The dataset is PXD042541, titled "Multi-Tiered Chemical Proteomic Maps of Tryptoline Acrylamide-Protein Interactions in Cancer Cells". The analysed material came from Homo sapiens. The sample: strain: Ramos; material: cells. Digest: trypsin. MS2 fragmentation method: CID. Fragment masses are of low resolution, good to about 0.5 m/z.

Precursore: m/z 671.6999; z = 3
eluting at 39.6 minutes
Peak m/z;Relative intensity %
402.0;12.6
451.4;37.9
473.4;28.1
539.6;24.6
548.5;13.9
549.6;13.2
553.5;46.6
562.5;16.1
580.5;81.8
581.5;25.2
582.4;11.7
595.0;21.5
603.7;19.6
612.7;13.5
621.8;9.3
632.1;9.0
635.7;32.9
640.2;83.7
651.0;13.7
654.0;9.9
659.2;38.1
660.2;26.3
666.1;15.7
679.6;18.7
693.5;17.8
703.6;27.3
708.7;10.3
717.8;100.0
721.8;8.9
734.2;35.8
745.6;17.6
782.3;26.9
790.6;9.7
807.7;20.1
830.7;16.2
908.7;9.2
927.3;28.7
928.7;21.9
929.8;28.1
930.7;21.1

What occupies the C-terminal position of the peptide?
Residue: lysine (K).

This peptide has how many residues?
11 amino acid residues.

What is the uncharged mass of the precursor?
Applying (m/z − 1.00728) × 3 yields 2012.078 Da.

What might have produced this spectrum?
- [TMTpro]-FQLHDC[Carbamidomethyl]TQVEK[TMTpro] 0.99

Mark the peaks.
* 451.4 = y1
* 473.4 = b5++
* 553.5 = b6++
* 562.5 = b2-H2O or y2-H2O
* 580.5 = y2 or b2
* 595.0 = b7-H2O++
* 666.1 = p-H2O+++
* 679.6 = y3
* 693.5 = b3
* 708.7 = b9-H2O++ or y9-H2O++
* 717.8 = y9++ or b9++
* 782.3 = b10++
* 790.6 = y4-NH3
* 807.7 = y4
* 830.7 = b4
* 908.7 = y5

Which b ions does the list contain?
b3, b4, b5, b6 and b10.

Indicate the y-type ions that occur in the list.
y1, y3, y4 and y5.

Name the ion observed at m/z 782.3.
m/z 782.3 is assigned as b10++, that is, the first 10 residues (FQLHDCTQVE), charge 2+.